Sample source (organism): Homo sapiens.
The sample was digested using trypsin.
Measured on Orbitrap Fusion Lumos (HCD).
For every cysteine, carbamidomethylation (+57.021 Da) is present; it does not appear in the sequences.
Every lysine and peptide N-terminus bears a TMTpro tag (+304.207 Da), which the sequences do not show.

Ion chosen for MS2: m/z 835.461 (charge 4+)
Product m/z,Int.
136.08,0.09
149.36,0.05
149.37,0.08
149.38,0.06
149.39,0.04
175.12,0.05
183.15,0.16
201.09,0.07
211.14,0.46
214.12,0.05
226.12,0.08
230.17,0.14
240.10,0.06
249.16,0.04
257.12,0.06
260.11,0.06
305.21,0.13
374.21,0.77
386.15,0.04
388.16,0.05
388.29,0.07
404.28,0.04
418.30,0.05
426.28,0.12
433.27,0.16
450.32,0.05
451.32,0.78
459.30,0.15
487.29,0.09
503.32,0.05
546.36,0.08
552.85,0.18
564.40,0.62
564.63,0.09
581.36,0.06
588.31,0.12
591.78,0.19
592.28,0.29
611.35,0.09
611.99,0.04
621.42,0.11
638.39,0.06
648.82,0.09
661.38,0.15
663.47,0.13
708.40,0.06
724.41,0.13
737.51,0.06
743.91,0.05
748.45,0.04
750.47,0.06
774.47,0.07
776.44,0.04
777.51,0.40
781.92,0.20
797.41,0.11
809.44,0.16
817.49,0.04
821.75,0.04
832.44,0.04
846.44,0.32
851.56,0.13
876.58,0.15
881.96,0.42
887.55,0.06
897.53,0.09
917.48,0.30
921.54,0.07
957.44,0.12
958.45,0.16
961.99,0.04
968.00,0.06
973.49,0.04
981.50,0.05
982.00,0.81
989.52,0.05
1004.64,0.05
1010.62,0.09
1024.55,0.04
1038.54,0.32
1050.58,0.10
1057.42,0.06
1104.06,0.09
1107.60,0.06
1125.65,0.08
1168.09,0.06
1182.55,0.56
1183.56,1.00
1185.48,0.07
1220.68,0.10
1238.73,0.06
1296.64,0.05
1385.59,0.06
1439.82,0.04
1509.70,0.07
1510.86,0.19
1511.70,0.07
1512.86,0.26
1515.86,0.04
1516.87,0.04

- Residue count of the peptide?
  Length: 23 residues.

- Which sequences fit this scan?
  KNPGVGNGDDEAAELMQQVNVLK, probability 99%

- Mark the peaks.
  - 214.12: int(GVG)
- 305.21: cleaved tag
- 388.16: int(MQQ)
- 426.28: b2^2
- 451.32: y1
- 503.32: b4^2
- 552.85: b5^2
- 564.40: y2
- 581.36: b6^2
- 638.39: b7^2
- 663.47: y3
- 724.41: b9^2
- 737.51: b1
- 777.51: y4
- 781.92: b10^2
- 846.44: b11^2
- 851.56: b2
- 876.58: y5
- 881.96: b12^2
- 917.48: b13^2
- 973.49: b14-NH3^2
- 982.00: b14^2
- 1004.64: y6
- 1038.54: b15^2
- 1104.06: b16^2
- 1168.09: b17^2

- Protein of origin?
  Microtubule-associated protein RP/EB family member 1 (MAPRE1, Q15691), residues 182 to 204.

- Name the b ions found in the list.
  b1, b2, b4, b5, b6, b7, b9, b10, b11, b12, b13, b14, b15, b16 and b17.